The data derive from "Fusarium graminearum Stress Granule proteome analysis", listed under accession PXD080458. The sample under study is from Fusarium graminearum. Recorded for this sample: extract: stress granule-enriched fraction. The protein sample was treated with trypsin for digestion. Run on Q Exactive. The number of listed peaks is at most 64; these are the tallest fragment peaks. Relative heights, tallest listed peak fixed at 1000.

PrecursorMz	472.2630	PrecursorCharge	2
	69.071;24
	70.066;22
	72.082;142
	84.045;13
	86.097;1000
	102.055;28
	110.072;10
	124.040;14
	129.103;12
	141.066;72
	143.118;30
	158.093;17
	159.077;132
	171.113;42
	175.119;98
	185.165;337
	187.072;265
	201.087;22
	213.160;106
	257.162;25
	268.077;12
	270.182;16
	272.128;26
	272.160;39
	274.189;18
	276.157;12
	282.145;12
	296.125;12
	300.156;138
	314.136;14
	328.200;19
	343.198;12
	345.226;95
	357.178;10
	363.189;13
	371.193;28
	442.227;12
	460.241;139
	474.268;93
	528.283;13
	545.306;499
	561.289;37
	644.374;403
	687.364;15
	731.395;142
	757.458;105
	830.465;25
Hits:
#1 GEIVAEAVR	0.99
Mods: none; Mass error: -2.1 ppm; Matched intensity: 85%; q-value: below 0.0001; Observed mass: 942.511 Da
Annotated peaks:
V immonium 72.082
E-H2O immonium 84.045
L/I immonium 86.097
E immonium 102.055
internal-VA-CO 143.118
y1-NH3 158.093
a2 159.077
internal-VA 171.113
y1 175.119
internal-IV-CO 185.165
b2 187.072
internal-AE 201.087
internal-IV 213.160
y2-NH3 257.162
a3 272.160
y2 274.189
b3-H2O 282.145
b3 300.156
y3-NH3 328.200
y3 345.226
internal-VAEA 371.193
y4 474.268
y5-NH3 528.283
y5 545.306
y6 644.374
y7 757.458